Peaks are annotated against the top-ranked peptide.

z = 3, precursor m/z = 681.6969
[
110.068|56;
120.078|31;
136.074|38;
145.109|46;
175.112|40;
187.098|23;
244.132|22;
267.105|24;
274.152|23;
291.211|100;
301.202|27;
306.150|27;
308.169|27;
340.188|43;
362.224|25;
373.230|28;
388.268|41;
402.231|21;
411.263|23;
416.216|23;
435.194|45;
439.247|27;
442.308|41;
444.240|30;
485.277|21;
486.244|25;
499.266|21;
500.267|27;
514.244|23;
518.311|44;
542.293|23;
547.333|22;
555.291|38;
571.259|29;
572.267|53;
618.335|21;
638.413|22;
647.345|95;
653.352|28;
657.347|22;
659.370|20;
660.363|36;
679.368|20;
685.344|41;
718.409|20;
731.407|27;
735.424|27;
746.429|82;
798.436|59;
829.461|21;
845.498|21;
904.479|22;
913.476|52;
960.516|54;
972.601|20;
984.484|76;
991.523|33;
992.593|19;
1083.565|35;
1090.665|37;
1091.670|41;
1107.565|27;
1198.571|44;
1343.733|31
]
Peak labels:
- 435.194: y3
- 572.267: y4
- 685.344: y5
- 798.436: y6
- 984.484: y8
- 1083.565: y9
- 542.293: y9^2+
- 1198.571: y10
- 308.169: b1
- 518.311: b3
- 647.345: b4
- 746.429: b5
- 845.498: b6
- 960.516: b7
- 340.188: internal PLE
- 653.352: internal PLEVVD
- 136.074: immonium Y
- 145.109: intact tag
Candidates:
- [iTRAQ4plex]-YPLEVVDVADLIHEMR (99%)
Mods: an iTRAQ 4-plex tag on the N-terminus; Molecular formula: C89[13C]3H147N22[15N]O27S; Monoisotopic mass: 2042.0628 Da; Precursor error: +2.9 ppm; Share of listed intensity explained: 39%; Bond coverage: 11 of 15; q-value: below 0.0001; From protein: Xaa-Pro aminopeptidase (DN052_10395, A0A2W1K2P5); Position in protein: 160-175; Residues the ladder does not order: P2-L3, A9-D10, E14-R16

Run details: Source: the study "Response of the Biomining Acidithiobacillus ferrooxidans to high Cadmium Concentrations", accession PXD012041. Sample: Acidithiobacillus ferrooxidans ATCC 53993. The sample: strain: ATCC 53993; material: cells; itraq mix: control (114), adapted to 100 mM CdSO4 (115), 60 min shock in 75 mM CdSO4 (116). Proteins were subjected to digestion with trypsin. Data were collected on TripleTOF 5600.